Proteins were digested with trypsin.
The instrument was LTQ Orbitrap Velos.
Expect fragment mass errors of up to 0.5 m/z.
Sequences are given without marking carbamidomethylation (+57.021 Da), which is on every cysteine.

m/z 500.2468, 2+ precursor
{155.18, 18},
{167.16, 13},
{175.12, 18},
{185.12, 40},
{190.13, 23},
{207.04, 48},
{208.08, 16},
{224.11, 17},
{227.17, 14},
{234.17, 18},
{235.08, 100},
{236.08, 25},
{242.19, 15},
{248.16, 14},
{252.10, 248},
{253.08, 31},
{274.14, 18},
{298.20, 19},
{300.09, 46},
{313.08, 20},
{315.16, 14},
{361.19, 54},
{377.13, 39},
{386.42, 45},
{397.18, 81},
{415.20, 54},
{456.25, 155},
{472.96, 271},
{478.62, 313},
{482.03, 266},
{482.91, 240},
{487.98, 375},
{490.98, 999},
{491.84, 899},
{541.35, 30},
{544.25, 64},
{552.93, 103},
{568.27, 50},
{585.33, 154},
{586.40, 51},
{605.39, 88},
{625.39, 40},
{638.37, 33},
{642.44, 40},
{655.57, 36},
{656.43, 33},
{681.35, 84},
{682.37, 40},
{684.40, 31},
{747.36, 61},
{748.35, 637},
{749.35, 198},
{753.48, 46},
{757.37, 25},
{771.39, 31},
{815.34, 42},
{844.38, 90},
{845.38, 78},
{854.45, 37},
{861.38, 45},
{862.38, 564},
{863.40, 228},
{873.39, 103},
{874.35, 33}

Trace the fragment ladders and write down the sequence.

Precursor neutral mass is 998.479 Da (m/z 500.2468, charge state 2+).

y fragments, read from the C-terminus, starting with one water and one proton (19.018):
y(n) 185.12: +166.10 = a gap of unknown composition
y(n) 298.20: +113.08 = L/I
y(n) 456.25: +158.05 = a mass that would fit A + S, or G + T
y(n) 585.33: +129.08 = E
y(n) 748.35: +163.02 = Y
y(n) 862.38: +114.03 = N
MH+ exceeds the last y ion by 137.11, corresponding to H

Reading the b ions from the N-terminus, with a proton (1.007) as the start:
b2 252.10: +251.09 = a mass that would fit H + N
b3 415.20: +163.10 = Y
b4 544.25: +129.05 = E
b(n) 815.34: +271.09 = a mass that would fit D + R
Step from the final b ion to the whole peptide (MH+ - H2O): 166.14 = a gap of unknown composition

Reading, N- to C-terminus: HNYE<gap 158.05>L<gap 166.10> (unresolved stretches are given as masses). L is written for L/I.

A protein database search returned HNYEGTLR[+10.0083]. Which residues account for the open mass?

158.05 Da is GT, whose residues add up to 158.069.
166.10 Da is R[+10.0083], whose residues add up to 166.109.
Whole peptide: calculated 998.481 Da, measured 998.479.

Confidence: very high, 99%
Interpreted peaks:
  185.12 y1
  224.11 a2
  235.08 b2-NH3
  252.10 b2
  298.20 y2
  397.18 b3-H2O
  415.20 b3
  456.25 y4
  490.98 p-H2O²⁺
  544.25 b4
  568.27 y5-NH3
  585.33 y5
  586.40 y5 M+1
  684.40 b6-H2O
  748.35 y6
  749.35 y6 M+1
  815.34 b7
  844.38 y7-H2O
  862.38 y7
  863.40 y7 M+1